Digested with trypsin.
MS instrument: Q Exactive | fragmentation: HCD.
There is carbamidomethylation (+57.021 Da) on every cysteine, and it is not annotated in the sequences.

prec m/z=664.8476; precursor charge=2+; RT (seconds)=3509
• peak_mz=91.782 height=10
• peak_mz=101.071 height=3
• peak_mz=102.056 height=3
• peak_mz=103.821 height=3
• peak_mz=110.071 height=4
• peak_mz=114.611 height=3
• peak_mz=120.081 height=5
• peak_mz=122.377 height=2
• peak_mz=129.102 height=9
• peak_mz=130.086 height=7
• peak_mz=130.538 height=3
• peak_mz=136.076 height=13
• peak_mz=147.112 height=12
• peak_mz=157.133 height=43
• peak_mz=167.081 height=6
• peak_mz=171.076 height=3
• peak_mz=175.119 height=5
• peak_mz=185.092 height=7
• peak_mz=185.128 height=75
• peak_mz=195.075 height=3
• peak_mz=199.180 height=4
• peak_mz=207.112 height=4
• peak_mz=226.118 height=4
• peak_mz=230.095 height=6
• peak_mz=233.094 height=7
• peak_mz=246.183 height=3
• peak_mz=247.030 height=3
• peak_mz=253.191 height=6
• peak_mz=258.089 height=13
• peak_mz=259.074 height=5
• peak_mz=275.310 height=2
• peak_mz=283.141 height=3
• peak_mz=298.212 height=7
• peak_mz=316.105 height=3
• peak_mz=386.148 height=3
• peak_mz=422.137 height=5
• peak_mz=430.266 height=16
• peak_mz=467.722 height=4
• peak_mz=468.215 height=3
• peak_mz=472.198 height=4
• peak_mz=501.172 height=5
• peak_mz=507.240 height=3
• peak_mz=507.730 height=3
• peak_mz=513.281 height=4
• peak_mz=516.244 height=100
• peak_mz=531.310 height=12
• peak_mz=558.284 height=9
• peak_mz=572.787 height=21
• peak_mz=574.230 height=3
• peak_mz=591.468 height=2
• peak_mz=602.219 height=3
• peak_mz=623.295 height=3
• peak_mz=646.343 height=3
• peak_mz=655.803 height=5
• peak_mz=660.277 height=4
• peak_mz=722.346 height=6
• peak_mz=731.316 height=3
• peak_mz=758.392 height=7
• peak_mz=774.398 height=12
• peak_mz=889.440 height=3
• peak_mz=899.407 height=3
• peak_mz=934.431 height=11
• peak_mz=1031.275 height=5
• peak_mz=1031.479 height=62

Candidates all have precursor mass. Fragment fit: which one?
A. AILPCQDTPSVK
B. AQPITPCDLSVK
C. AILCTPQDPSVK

A

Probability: 99%
Assignments:
mz,ion
101.071,Q immonium
129.102,y1-H2O
130.086,y1-NH3
147.112,y1
157.133,a2
167.081,internal PS-H2O
185.092,internal PS
185.128,b2
230.095,internal PC-CO
246.183,y2
258.089,internal PC
298.212,b3
386.148,internal PCQ
430.266,y4
467.722,y8(2+)
501.172,internal PCQD
507.240,y9-H2O(2+)
507.730,y9-NH3(2+)
516.244,y9(2+)
531.310,y5
572.787,y10(2+)
602.219,internal PCQDT
646.343,y6
774.398,y7
934.431,y8
1031.479,y9